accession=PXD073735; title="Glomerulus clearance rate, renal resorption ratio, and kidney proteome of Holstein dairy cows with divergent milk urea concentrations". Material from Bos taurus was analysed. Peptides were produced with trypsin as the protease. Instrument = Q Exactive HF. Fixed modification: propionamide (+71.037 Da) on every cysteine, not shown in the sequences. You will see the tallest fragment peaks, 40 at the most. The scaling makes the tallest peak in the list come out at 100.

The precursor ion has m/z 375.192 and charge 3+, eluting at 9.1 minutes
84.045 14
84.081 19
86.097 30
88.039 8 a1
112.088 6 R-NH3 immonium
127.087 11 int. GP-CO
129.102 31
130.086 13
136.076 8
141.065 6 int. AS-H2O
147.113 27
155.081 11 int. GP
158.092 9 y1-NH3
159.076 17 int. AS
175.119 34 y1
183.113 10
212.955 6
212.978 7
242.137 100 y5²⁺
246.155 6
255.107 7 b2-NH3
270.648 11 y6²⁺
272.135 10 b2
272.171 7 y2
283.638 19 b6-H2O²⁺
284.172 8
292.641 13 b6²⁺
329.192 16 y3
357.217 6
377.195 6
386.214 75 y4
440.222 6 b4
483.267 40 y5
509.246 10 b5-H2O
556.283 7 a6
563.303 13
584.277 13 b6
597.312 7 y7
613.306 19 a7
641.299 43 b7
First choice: DRPASGGPGGPR, 99%
PTMs: none | Formula: C45H74N18O16 | Theoretical neutral mass: 1122.5530 Da | Explained intensity: 71% | Bond coverage: 9 of 11 | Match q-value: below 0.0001 | From protein: E3 ubiquitin-protein ligase ZNRF2 (ZNRF2, A5PKM1) | Order not shown by the fragments: D1-R2, P3-A4